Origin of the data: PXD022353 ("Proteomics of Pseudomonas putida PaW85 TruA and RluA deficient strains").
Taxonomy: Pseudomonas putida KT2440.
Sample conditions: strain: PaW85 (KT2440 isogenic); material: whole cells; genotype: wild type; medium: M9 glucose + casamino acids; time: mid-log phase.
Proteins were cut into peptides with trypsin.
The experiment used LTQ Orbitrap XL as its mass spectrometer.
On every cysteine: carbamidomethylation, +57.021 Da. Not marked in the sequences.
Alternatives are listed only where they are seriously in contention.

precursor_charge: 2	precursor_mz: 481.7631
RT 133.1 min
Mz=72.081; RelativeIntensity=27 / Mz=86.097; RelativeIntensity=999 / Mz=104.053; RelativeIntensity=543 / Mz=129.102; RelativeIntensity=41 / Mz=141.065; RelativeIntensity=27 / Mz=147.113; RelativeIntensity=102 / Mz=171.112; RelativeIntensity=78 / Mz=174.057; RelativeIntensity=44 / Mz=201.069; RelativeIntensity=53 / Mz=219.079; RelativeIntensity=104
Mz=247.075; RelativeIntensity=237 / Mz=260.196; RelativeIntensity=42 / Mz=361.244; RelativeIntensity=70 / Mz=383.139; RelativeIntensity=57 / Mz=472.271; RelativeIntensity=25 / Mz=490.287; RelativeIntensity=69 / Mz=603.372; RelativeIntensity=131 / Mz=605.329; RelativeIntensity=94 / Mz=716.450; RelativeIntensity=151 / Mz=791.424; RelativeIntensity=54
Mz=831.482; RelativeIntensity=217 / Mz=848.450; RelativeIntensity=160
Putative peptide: MDIIETIK
Posterior probability: 0.99
Molecular formula: C42H75N9O14S
Theoretical neutral mass: 961.5154 Da
Explained intensity: 82%
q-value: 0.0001
Protein: Glutaredoxin (grxD, Q88NX2)
Residues: 1-8
Residues the ladder does not order: none
Matched peaks: [(147.11, "y1"), (260.20, "y2"), (361.24, "y3"), (490.29, "y4"), (603.37, "y5"), (716.45, "y6"), (831.48, "y7"), (247.08, "b2"), (129.10, "y1-H2O"), (472.27, "y4-H2O"), (219.08, "a2"), (86.10, "imm(L/I)"), (104.05, "imm(M)")]